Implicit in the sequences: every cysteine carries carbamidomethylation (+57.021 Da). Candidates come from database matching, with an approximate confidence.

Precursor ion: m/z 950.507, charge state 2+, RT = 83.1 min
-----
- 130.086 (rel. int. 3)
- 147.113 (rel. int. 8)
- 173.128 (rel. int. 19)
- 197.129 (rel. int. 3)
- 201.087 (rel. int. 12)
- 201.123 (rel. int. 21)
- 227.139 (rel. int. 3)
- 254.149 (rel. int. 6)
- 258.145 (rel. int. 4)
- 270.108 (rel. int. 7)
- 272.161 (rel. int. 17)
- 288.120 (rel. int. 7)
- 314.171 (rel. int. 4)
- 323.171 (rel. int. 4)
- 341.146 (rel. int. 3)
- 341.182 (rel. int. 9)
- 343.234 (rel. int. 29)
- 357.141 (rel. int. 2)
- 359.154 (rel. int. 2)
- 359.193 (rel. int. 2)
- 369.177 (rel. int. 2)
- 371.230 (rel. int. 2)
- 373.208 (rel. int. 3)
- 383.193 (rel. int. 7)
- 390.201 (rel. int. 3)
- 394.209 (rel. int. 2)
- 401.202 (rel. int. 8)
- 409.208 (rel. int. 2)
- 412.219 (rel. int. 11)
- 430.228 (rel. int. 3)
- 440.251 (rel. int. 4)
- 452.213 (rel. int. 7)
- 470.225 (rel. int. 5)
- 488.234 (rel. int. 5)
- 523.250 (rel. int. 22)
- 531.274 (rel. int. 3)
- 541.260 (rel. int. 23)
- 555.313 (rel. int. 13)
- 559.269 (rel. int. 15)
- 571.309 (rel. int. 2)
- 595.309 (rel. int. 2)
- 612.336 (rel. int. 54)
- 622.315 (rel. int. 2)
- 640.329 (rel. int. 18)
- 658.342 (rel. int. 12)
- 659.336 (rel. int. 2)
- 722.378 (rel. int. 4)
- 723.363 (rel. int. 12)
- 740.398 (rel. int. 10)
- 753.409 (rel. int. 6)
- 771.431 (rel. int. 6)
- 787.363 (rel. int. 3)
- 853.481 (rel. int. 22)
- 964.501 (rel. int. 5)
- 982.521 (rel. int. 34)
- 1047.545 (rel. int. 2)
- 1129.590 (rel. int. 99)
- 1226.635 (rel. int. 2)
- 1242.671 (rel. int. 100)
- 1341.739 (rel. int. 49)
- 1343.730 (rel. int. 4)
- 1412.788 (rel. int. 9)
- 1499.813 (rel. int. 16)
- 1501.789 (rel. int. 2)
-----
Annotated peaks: 1242.67 = y11, 1129.59 = y10, 612.34 = y6, 1341.74 = y12, 982.52 = y9, 343.23 = y3, 541.26 = b6-H2O, 853.48 = y8, 201.12 = b2, 173.13 = a2, 640.33 = b7-H2O, 272.16 = b3, 1499.81 = y14, 559.27 = b6, 555.31 = y5, 658.34 = b7, 201.09 = internal-AE, 723.36 = y7-NH3, 740.40 = y7, 1412.79 = y13, 401.20 = b4, 147.11 = y1, 270.11 = internal-GPD, 383.19 = b4-H2O, 288.12 = internal-AES, 753.41 = b8-H2O, 771.43 = b8, 254.15 = b3-H2O, 964.50 = y9-H2O, 470.23 = b5-H2O, 488.23 = b5, 258.15 = internal-SAV, 314.17 = internal-LAE, 440.25 = y4-H2O, 722.38 = y7-H2O, 130.09 = y1-NH3, 197.13 = internal-PV, 373.21 = a4, 390.20 = internal-LFE, 531.27 = a6, 371.23 = internal-SAVL, 409.21 = internal-PDPV, 1047.55 = b10, 359.15 = internal-AESA, 595.31 = y6-NH3
Candidate: SLAESAVLFELQGPDPVK [0.99]
Formula: C86H138N20O28
Theoretical neutral mass: 1898.9989 Da
Intensity explained: 89%
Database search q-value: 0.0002
Protein: Male fertility factor kl5 (kl-5, Q5LJN5)
Taxon: Drosophila melanogaster

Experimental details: Species of origin: Drosophila melanogaster. Sample conditions: strain: w1118; material: sperm from seminal vesicles; time: 7 days old; medium: cornmeal medium. The peptides come from proteins digested with trypsin. Instrument used: Q Exactive.